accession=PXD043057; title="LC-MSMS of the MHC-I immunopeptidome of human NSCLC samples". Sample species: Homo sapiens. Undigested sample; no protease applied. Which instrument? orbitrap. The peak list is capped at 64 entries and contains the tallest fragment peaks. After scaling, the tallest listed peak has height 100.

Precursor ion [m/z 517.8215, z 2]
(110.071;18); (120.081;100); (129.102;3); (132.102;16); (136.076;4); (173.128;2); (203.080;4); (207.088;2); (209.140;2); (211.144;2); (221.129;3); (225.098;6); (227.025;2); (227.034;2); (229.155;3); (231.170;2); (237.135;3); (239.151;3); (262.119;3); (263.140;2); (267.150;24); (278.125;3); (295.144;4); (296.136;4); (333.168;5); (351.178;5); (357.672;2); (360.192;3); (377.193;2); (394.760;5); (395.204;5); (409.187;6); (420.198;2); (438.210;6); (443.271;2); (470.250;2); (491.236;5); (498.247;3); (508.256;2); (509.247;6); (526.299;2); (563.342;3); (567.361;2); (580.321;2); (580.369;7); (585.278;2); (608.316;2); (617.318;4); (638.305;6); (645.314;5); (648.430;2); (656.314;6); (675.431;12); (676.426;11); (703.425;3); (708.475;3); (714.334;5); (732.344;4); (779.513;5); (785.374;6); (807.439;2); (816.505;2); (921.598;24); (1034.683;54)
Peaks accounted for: imm(F) (120.081), y1 (132.102), a6 (675.431), b6 (703.425), b4 (443.271), b7 (816.505)
Peptide call: TRGKFILSI
Reliability: tentative
Other possibilities: none
Neutral mass: 1033.628 Da